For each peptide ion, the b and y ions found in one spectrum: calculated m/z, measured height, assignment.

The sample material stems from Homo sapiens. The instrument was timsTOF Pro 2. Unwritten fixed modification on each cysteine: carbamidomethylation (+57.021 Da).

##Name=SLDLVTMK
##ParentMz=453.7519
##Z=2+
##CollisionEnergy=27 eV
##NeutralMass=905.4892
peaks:
[379.201,925] = y3
[429.234,843] = b4
[478.269,868] = y4
[591.353,508] = y5
[706.380,999] = y6
END

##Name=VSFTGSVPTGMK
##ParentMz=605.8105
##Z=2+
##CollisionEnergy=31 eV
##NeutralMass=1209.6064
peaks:
[335.175,571] = y3
[533.275,714] = y5
[632.344,481] = y6
[678.346,631] = b7
[719.376,150] = y7
[776.397,999] = y8
[877.445,541] = y9
[1024.513,668] = y10
[1111.545,90] = y11
END

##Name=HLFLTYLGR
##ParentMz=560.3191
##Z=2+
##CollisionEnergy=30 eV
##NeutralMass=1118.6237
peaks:
[251.150,447] = b2
[398.219,317] = b3
[508.288,411] = y4
[609.336,243] = y5
[722.420,999] = y6
[775.414,121] = b6
[869.488,905] = y7
[945.519,129] = b8
[982.572,681] = y8
END

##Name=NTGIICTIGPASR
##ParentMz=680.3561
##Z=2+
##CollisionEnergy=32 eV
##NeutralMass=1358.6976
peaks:
[216.098,717] = b2
[273.119,569] = b3
[386.203,411] = b4
[430.241,258] = y4
[487.262,999] = y5
[499.287,401] = b5
[600.346,535] = y6
[659.318,363] = b6
[701.394,378] = y7
[760.366,368] = b7
[861.425,363] = y8
[873.450,507] = b8
[974.509,755] = y9
[1087.593,717] = y10
[1144.614,320] = y11
END

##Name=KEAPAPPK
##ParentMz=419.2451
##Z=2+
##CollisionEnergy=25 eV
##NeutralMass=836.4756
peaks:
[244.166,761] = y2
[258.145,655] = b2
[329.182,688] = b3
[341.218,893] = y3
[412.255,704] = y4
[497.272,868] = b5
[509.308,761] = y5
[580.345,442] = y6
[594.325,999] = b6
[709.388,761] = y7
END

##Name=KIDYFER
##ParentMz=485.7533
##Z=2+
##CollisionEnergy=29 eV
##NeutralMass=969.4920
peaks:
[357.213,999] = b3
[451.230,708] = y3
[614.293,590] = y4
[729.320,554] = y5
[842.404,836] = y6
END

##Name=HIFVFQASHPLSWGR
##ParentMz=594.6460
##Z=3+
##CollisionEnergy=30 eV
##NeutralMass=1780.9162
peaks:
[251.150,449] = b2
[322.681,999] = b5++
[398.219,426] = b3
[426.727,573] = y7++
[470.243,596] = y8++
[497.287,500] = b4
[505.252,409] = y4
[505.762,51] = y9++
[534.275,726] = b9++
[618.336,465] = y5
[643.325,630] = y11++
[692.860,704] = y12++
[715.389,942] = y6
[766.394,937] = y13++
[772.414,465] = b6
[822.936,641] = y14++
[843.451,500] = b7
[852.448,397] = y7
[930.483,346] = b8
[939.480,494] = y8
[1010.517,460] = y9
[1067.542,102] = b9
[1138.575,267] = y10
END